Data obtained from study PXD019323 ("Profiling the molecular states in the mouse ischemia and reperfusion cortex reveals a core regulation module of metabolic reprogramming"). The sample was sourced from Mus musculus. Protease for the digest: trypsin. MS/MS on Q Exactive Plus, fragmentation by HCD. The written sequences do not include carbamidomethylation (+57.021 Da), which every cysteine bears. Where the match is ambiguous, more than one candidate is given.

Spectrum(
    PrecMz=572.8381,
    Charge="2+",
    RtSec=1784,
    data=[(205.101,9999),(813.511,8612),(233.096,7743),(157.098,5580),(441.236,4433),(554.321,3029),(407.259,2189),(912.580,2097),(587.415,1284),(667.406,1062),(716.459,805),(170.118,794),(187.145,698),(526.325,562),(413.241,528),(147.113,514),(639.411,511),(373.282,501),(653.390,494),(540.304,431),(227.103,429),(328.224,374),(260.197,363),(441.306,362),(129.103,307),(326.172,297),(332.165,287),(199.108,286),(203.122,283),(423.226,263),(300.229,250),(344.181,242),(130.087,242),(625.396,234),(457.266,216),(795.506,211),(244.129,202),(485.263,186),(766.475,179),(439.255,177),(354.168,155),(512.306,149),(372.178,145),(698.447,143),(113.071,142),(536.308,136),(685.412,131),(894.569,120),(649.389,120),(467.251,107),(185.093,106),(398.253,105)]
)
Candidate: TMVPEK(hib)LLK
Certainty: 90%
Next best: -
Monoisotopic mass: 1143.6573 Da
Precursor error: +3.8 ppm
Matched intensity: 81%
Backbone bonds with an ion: 7 of 8
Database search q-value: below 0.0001
Observed mass: 1143.662 Da
Peak identities:
129.103: y1-H2O
130.087: y1-NH3
147.113: y1
199.108: int PE-CO
205.101: a2
227.103: int PE
233.096: b2
260.197: y2
300.229: int K(hib)L-CO
326.172: int VPE
328.224: int K(hib)L
332.165: b3
344.181: int EK(hib)
373.282: y3
398.253: y6-H2O 2+
407.259: y6 2+
423.226: int PEK(hib)-H2O
439.255: int EK(hib)L-H2O
441.236: int PEK(hib)
441.306: int K(hib)LL
457.266: int EK(hib)L
540.304: int VPEK(hib)
554.321: int PEK(hib)L
587.415: y4
667.406: int PEK(hib)LL
698.447: y5-H2O
716.459: y5
795.506: y6-H2O
813.511: y6
894.569: y7-H2O
912.580: y7